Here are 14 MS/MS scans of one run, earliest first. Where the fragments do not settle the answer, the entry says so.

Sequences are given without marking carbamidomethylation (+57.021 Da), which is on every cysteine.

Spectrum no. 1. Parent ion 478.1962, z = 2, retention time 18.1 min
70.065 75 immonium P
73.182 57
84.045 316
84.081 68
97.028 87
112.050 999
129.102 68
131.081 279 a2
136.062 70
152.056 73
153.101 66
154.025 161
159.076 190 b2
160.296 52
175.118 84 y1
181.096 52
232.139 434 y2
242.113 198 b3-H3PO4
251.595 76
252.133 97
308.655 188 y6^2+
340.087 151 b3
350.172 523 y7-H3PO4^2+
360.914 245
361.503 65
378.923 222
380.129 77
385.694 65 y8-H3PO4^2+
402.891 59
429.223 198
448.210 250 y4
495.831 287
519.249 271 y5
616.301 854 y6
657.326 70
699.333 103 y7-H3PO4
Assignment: SAT[+79.9663]PATDGR
Est. probability: 99%
Runners-up: n/a
PTMs: phosphorylation on T3
Precursor mass error: -3.1 ppm
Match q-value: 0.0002

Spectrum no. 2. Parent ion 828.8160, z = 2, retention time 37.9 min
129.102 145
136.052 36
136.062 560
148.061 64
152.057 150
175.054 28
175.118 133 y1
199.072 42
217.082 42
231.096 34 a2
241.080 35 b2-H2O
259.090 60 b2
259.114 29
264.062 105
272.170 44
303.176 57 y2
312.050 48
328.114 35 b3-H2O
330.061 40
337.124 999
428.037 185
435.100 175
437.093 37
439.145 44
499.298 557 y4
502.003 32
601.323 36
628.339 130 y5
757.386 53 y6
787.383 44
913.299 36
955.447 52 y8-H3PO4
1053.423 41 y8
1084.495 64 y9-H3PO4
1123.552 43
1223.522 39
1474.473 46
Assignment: EESEES[+79.9663]EEEPVQR
Est. probability: 99%
Runners-up: n/a
PTMs: phosphorylation on S6
Precursor mass error: -1.5 ppm
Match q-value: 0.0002

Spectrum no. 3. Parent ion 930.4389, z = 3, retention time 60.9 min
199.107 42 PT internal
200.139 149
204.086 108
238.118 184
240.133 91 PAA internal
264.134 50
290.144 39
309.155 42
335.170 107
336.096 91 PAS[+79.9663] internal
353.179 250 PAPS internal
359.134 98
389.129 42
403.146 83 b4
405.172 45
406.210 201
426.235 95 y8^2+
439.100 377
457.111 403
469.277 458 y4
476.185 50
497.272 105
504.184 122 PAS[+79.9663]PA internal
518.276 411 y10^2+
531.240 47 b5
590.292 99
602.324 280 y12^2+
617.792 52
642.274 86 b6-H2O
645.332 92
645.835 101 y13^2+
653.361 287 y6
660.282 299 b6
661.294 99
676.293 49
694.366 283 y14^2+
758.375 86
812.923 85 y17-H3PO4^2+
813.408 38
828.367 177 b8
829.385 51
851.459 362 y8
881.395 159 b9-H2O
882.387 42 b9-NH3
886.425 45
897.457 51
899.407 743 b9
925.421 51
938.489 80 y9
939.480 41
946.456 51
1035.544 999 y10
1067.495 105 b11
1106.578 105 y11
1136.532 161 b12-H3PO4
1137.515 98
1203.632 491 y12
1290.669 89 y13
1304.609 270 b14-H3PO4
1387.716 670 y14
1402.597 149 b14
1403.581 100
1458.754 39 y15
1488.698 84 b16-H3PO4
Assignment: ASDEKEPAAPAS[+79.9663]PAPSPAPSPTPSPPQK
Est. probability: 99%
Runners-up: n/a
PTMs: phosphorylation on S12
Precursor mass error: -0.3 ppm
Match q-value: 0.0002

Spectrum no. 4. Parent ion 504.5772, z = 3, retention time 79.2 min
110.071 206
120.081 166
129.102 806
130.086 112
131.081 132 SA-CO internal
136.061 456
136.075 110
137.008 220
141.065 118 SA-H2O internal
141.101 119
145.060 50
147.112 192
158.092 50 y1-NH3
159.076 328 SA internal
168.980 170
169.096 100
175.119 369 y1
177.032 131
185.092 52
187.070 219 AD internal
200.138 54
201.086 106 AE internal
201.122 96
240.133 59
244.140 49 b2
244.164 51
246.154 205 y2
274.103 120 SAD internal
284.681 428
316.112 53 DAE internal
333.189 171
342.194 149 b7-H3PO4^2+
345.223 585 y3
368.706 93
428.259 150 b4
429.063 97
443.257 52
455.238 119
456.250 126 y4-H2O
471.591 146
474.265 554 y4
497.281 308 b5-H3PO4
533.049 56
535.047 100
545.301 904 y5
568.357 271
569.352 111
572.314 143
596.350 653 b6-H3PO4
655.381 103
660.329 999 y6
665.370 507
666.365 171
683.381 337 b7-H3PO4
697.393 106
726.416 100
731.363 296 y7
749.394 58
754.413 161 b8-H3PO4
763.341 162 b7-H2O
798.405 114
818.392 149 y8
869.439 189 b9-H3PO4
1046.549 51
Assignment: SRLAS[+79.9663]VSADAEVAR
Est. probability: 99%
Runners-up: n/a
PTMs: phosphorylation on S5
Precursor mass error: -2.9 ppm
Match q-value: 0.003

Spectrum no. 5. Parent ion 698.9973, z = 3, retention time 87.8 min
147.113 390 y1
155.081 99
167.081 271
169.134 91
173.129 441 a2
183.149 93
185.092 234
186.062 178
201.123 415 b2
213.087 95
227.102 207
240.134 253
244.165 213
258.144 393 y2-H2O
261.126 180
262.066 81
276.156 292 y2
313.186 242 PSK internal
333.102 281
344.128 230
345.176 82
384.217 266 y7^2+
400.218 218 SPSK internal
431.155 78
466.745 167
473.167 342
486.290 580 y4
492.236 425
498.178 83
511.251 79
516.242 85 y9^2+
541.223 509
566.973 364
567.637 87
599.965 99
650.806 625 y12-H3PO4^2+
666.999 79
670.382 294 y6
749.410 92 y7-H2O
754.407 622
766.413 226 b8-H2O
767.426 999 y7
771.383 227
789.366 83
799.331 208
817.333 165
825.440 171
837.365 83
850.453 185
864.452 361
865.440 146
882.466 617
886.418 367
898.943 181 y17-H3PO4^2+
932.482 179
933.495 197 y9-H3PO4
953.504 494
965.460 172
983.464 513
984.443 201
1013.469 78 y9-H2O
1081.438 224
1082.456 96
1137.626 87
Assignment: LSPSKSPSLS[+79.9663]PS[+79.9663]PPSPLEK
Est. probability: 25%
Runners-up: LSPSKSPS[+79.9663]LSPS[+79.9663]PPSPLEK 25%; LSPSKS[+79.9663]PSLSPS[+79.9663]PPSPLEK 20%; LSPSKS[+79.9663]PSLS[+79.9663]PSPPSPLEK 5%
The peaks do not settle the modification site.

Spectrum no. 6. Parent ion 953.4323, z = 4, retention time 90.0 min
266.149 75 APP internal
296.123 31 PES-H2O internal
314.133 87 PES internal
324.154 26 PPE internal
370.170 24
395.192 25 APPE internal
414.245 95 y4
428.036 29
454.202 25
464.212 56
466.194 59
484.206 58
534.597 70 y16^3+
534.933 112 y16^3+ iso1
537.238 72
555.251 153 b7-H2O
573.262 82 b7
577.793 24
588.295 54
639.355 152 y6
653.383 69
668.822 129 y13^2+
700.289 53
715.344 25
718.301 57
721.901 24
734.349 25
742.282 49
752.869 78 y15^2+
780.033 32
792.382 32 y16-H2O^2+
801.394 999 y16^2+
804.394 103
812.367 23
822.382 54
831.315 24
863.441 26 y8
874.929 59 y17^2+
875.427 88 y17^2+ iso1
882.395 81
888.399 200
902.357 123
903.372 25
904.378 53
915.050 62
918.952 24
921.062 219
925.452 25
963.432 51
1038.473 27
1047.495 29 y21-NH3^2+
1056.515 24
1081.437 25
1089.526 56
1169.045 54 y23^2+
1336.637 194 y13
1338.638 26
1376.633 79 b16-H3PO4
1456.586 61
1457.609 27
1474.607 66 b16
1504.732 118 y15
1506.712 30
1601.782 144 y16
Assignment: AGQGTSAPPEAS[+79.9663]PTAAPESSTSFPPAPTSGMSHPQPAAR
Est. probability: 50%
Runners-up: AGQGTSAPPEASPT[+79.9663]AAPESSTSFPPAPTSGMSHPQPAAR 5%
The peaks do not settle the modification site.

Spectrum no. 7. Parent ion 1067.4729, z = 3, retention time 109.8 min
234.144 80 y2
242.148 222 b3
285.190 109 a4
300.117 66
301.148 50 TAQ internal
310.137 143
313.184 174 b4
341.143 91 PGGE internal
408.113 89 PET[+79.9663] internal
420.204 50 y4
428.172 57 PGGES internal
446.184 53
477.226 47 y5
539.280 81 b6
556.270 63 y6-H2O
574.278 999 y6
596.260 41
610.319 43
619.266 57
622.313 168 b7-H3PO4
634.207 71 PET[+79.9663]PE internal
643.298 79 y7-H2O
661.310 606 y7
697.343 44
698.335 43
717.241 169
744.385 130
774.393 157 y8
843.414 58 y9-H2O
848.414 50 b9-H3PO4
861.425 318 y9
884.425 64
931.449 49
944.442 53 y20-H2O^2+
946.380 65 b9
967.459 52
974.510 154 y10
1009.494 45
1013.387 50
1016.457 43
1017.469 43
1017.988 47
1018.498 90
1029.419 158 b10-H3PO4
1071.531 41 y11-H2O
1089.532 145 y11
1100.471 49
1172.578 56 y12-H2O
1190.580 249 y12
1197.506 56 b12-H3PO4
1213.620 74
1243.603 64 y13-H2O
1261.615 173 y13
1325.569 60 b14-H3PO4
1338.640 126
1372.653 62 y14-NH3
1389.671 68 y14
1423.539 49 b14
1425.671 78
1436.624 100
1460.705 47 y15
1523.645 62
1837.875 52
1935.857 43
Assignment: AGLAPET[+79.9663]PET[+79.9663]PAGASETAQATDLSLSPGGESK
Est. probability: 95%
Runners-up: n/a
PTMs: phosphorylation on T7 and phosphorylation on T10
Precursor mass error: +3.8 ppm
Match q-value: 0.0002

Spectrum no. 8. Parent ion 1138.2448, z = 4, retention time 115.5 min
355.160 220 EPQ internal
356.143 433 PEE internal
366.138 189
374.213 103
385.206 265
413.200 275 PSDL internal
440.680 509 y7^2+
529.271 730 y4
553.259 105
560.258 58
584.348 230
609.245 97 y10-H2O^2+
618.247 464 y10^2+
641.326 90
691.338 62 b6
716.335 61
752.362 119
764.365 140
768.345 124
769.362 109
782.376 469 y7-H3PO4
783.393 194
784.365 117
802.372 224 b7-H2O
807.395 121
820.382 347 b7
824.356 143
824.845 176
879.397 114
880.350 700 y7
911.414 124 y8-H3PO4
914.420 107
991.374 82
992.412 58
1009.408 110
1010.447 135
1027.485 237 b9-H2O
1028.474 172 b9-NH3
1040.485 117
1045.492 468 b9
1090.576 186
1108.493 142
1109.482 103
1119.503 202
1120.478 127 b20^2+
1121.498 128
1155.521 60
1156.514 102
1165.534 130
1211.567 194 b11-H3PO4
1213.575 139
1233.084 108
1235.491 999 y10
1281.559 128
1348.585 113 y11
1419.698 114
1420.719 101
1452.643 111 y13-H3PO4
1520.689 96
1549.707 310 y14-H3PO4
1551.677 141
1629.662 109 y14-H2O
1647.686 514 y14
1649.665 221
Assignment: EFQTGKEPQPS[+79.9663]PPAQETGYSTLAQSYPSDLPEEPSS[+79.9663]PQER
Est. probability: 65%
Runners-up: EFQTGKEPQPS[+79.9663]PPAQETGYSTLAQSYPSDLPEEPS[+79.9663]SPQER 10%
The peaks do not settle the modification site.

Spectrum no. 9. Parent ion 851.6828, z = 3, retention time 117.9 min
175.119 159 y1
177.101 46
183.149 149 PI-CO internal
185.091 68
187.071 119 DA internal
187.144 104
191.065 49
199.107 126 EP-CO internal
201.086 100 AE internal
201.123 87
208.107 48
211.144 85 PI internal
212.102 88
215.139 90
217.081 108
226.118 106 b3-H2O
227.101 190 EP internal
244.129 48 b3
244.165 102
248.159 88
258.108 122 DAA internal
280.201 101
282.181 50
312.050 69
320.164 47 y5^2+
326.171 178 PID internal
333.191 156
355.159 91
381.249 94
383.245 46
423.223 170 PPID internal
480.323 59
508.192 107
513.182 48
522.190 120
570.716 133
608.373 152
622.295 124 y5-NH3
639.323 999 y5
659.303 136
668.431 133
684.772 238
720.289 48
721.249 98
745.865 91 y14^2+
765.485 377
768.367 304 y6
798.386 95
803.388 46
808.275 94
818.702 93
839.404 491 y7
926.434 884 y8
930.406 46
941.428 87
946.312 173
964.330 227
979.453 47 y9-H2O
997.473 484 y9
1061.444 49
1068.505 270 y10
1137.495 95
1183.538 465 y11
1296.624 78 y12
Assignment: TAACHTS[+79.9663]SS[+79.9663]PPIDAASAEPYGFR
Est. probability: 25%
Runners-up: TAACHTSS[+79.9663]S[+79.9663]PPIDAASAEPYGFR 25%; TAACHT[+79.9663]SSS[+79.9663]PPIDAASAEPYGFR 15%; T[+79.9663]AACHTSSS[+79.9663]PPIDAASAEPYGFR 5%
The peaks do not settle the modification site.

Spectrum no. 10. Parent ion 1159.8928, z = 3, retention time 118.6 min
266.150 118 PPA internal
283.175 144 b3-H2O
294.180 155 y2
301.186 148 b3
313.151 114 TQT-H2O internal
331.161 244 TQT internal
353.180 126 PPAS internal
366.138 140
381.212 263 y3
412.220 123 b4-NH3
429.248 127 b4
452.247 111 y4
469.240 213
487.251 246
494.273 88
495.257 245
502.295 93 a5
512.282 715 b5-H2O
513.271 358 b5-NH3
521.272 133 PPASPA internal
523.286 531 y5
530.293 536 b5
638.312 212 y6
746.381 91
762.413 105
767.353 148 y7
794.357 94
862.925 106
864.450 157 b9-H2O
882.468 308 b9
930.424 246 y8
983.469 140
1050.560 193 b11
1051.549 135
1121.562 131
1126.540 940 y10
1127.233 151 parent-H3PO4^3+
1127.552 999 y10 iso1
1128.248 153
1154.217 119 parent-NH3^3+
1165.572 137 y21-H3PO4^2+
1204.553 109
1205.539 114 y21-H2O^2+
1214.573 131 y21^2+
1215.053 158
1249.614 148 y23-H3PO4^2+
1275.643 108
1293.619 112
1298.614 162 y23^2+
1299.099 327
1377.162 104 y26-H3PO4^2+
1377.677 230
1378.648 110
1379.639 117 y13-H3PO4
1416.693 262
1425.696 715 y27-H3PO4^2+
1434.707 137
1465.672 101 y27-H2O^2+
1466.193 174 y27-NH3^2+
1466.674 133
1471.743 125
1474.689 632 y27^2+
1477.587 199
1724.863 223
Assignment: AKTQTPPASPAPQPTEERLPSS[+79.9663]PVYEDAASFK
Est. probability: 70%
Runners-up: AKTQTPPASPAPQPTEERLPS[+79.9663]SPVYEDAASFK 15%
The peaks do not settle the modification site.
Protein: Src substrate cortactin (CTTN, A0A1D5RDP4)
Protein's organism: Macaca mulatta

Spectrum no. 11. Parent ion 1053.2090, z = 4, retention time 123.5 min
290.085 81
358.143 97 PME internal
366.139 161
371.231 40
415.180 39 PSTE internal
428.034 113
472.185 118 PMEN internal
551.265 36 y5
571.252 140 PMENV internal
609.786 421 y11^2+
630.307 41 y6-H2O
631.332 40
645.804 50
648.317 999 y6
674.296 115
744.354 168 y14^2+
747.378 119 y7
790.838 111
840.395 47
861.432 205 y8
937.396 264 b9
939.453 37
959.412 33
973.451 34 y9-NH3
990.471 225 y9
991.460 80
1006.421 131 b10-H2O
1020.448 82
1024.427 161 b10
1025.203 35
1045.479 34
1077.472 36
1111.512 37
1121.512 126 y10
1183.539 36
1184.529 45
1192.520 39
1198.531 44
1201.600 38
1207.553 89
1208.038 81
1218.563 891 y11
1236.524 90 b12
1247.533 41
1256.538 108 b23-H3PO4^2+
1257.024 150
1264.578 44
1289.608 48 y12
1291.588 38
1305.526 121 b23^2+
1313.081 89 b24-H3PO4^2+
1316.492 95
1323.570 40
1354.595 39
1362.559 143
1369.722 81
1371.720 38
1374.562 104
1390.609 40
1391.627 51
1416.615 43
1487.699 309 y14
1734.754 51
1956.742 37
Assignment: SVYSDRGGDSPDSS[+79.9663]PEEQKS[+79.9663]VIEIPTAPMENVPSTESK
Est. probability: 45%
Runners-up: SVYSDRGGDSPDS[+79.9663]S[+79.9663]PEEQKSVIEIPTAPMENVPSTESK 30%; SVYSDRGGDSPDS[+79.9663]SPEEQKS[+79.9663]VIEIPTAPMENVPSTESK 10%
The peaks do not settle the modification site.

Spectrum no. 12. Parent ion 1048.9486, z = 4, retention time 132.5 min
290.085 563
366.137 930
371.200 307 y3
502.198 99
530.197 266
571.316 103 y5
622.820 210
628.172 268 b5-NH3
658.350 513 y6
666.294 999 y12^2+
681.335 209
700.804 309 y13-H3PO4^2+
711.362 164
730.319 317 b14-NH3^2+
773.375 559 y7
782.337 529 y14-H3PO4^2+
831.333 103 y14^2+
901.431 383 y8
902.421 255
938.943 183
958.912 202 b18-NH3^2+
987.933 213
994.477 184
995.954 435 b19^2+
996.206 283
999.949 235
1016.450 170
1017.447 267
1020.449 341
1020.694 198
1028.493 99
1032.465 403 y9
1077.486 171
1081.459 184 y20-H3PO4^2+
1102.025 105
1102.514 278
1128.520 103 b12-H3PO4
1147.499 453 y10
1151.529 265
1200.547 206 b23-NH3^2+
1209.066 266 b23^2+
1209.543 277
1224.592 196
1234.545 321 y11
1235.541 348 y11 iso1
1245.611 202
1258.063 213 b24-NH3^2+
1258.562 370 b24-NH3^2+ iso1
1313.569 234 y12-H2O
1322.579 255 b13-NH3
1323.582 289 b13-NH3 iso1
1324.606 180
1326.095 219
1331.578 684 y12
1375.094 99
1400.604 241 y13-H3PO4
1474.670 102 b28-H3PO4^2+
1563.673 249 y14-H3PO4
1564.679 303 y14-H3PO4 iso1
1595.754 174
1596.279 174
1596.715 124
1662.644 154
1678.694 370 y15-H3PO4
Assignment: QS[+79.9663]PDHPTVGAGVLHITENGPTEVDYS[+79.9663]PSDMQDSSLSHK
Est. probability: 85%
Runners-up: n/a
PTMs: phosphorylation on S2 and phosphorylation on S26
Precursor mass error: -2.8 ppm

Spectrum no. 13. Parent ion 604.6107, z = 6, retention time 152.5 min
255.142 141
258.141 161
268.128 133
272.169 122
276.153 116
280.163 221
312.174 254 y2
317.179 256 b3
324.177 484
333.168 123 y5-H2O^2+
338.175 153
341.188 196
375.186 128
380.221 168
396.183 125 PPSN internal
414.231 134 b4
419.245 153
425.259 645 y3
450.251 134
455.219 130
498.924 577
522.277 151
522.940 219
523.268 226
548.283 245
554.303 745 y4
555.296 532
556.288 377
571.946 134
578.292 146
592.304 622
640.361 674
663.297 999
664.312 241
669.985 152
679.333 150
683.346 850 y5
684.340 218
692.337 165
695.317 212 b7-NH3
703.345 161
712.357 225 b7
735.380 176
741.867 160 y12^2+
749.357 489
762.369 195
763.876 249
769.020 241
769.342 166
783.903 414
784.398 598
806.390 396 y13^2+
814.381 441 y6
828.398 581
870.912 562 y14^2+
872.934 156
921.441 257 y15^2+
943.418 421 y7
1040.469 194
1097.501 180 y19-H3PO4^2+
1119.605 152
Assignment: SKTPPSNLS[+79.9663]PIEDAS[+79.9663]PTEELRQAAEMEELHR
Est. probability: 85%
Runners-up: n/a
PTMs: phosphorylation on S9 and phosphorylation on S15
Precursor mass error: +4.0 ppm
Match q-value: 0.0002

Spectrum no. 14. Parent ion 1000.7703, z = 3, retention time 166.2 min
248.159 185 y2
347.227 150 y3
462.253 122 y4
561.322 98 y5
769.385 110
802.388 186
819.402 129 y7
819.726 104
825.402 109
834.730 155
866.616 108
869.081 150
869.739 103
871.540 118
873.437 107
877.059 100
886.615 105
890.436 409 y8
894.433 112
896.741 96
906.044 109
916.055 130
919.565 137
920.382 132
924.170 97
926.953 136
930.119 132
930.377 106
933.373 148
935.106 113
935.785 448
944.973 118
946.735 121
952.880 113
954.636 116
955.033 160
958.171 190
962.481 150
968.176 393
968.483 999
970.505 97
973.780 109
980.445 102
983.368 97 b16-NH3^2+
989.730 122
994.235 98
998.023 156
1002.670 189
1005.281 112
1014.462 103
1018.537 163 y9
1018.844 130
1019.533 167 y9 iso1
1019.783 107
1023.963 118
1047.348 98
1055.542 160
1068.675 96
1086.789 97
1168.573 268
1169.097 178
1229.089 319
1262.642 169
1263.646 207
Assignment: S[+79.9663]LMSS[+79.9663]PEDLTKDFEELKAEEVDVTK
Est. probability: 40%
Runners-up: SLMS[+79.9663]S[+79.9663]PEDLTKDFEELKAEEVDVTK 20%; S[+79.9663]LMS[+79.9663]SPEDLTKDFEELKAEEVDVTK 15%; SLMSS[+79.9663]PEDLT[+79.9663]KDFEELKAEEVDVTK 5%
The peaks do not settle the modification site.

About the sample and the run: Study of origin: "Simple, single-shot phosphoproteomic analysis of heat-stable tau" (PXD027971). The study's record names Macaca mulatta and Rattus norvegicus. Conditions of this sample: material: dorsolateral prefrontal cortex; time: 15.5 years of age; age group: young; extract: heat-stable fraction, TiO2 phosphopeptide enrichment. Digestion of the proteins employed trypsin. For these measurements the instrument was Q Exactive.